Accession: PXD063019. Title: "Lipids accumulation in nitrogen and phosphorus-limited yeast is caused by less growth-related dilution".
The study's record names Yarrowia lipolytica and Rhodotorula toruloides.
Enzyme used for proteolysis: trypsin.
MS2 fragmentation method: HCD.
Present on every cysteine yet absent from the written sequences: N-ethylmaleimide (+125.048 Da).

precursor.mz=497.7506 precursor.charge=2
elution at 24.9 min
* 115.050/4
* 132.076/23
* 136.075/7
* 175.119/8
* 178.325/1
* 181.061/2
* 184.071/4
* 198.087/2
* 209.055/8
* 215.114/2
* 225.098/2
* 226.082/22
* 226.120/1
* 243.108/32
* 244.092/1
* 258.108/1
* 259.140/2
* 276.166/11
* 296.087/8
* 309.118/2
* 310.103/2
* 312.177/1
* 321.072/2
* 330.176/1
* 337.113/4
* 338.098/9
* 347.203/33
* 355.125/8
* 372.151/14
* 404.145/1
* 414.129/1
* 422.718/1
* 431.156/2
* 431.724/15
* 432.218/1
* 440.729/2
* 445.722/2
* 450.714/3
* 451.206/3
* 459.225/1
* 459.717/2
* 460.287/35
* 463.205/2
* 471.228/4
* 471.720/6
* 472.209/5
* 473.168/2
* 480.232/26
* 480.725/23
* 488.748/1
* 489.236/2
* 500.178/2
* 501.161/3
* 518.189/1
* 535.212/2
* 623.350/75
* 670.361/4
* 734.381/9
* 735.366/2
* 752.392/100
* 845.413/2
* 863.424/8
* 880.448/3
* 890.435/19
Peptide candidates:
  NQEYLATR, probability 0.99
Monoisotopic mass: 993.4880 Da
Matched intensity: 68%
Bond coverage: 7 of 7
From protein: DNA-directed RNA polymerase subunit (FGENESH: predicted gene_5.196, A0A0K3CE40)
Protein positions: 138-145
Order taken from the database: none
Fragment matches: 136.075 = immonium Y | 175.119 = y_1 | 215.114 = a_2 | 225.098 = b_2-H2O | 226.082 = b_2-NH3 | 243.108 = b_2 | 258.108 = internal QE | 259.140 = y_2-NH3 | 276.166 = y_2 | 312.177 = y_5 2+ | 330.176 = y_3-NH3 | 347.203 = y_3 | 355.125 = b_3-NH3 | 372.151 = b_3 | 431.724 = y_7-H2O 2+ | 432.218 = y_7-NH3 2+ | 440.729 = y_7 2+ | 460.287 = y_4 | 488.748 = precursor-H2O 2+ | 489.236 = precursor-NH3 2+ | 518.189 = b_4-NH3 | 535.212 = b_4 | 623.350 = y_5 | 734.381 = y_6-H2O | 735.366 = y_6-NH3 | 752.392 = y_6 | 863.424 = y_7-NH3 | 880.448 = y_7